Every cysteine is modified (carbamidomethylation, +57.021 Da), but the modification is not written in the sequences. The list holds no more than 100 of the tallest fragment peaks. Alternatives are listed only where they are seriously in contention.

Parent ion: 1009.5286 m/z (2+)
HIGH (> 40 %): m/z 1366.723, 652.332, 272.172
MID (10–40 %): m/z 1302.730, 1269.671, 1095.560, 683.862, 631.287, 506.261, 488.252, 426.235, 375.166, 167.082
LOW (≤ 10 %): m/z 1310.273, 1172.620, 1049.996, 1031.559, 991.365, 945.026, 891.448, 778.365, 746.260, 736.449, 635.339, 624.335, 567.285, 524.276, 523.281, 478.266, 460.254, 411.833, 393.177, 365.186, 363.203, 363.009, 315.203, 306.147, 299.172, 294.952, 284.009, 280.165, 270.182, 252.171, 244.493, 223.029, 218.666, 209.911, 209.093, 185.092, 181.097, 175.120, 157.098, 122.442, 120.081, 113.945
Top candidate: EPPSLQPPPALLFPM(ox)DPR (confidence 99%)
Modifications: oxidation on M15 | Calculated mass: 2017.0343 Da | Explained intensity: 67% | Bond coverage: 9 of 17 | Source protein: Stabilizer of axonemal microtubules 5 (SAXO5, Q8NA69) | Position in protein: 55-72 | Protein's organism: Homo sapiens | Measured neutral mass: 2017.043 Da
Annotated peaks: y1 +R (175.120); y2 +P (272.172); y5 +PM(ox)D (631.287); y6 +F (778.365); y7 +L (891.448); y10 +PAL (1172.620); y11 +P (1269.671); y11 2+ (635.339); y12 +P (1366.723); y12 2+ (683.862); b5 (524.276); b6 +Q (652.332); y12-CH4SO (1302.730); b2-H2O (209.093); b3-H2O (306.147); b4-H2O (393.177); b5-H2O (506.261); a6 (624.335); int(PS-CO) (157.098); int(PS-H2O) (167.082); int(PS) (185.092); int(PPPA) (363.203); int(PSLQ) (426.235); immonium F (120.081)

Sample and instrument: Derived from Homo sapiens. Cleaved with trypsin. Precursor fragmentation: HCD.